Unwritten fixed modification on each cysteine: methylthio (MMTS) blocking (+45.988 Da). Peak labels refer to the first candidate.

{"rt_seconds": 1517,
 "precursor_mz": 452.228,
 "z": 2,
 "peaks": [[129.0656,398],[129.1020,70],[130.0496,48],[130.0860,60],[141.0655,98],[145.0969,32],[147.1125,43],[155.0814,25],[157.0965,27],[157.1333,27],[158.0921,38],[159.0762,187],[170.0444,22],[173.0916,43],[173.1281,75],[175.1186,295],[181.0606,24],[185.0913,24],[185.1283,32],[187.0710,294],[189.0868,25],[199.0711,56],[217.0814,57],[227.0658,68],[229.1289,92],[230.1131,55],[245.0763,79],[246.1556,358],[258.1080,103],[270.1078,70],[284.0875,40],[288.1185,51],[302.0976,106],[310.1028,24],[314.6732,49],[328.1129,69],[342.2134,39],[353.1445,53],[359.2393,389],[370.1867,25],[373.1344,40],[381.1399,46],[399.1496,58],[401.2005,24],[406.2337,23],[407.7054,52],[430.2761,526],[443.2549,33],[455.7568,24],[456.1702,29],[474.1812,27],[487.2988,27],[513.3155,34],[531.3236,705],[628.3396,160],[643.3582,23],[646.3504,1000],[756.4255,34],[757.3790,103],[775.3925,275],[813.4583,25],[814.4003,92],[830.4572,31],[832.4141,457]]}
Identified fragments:
  129.0656 b2
  145.0969 internal TA-CO
  155.0814 internal TA-H2O
  157.1333 internal AI-CO
  158.0921 y1-NH3
  159.0762 internal GE-CO
  173.0916 internal TA
  175.1186 y1
  185.1283 internal AI
  187.0710 internal GE
  189.0868 internal DT-CO
  199.0711 internal DT-H2O
  217.0814 internal DT
  227.0658 internal ED-H2O
  229.1289 y2-NH3
  230.1131 a3
  245.0763 internal ED
  246.1556 y2
  258.1080 b3
  270.1078 internal DTA-H2O
  284.0875 internal GED-H2O
  288.1185 internal DTA
  302.0976 internal GED
  314.6732 y6-H2O++
  342.2134 y3-NH3
  359.2393 y3
  373.1344 b4
  401.2005 internal DTAI
  407.7054 y8-H2O++
  430.2761 y4
  456.1702 b5-H2O
  474.1812 b5
  513.3155 y5-H2O
  531.3236 y5
  628.3396 y6-H2O
  646.3504 y6
  757.3790 y7-H2O
  775.3925 y7
  814.4003 y8-H2O
  832.4141 y8
Interpretation: AGEDTAIAR [near certain]
Modified residues: none; Formula: C36H62N12O15; Monoisotopic mass: 902.4458 Da; Matched intensity: 87%; Cleavages seen: 8 of 8; Measured neutral mass: 902.441 Da; Residues whose order the peaks leave open: none

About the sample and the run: The sample was sourced from Marchantia polymorpha. Protease for the digest: trypsin. Spectra were recorded on Orbitrap Exploris 480 using HCD fragmentation.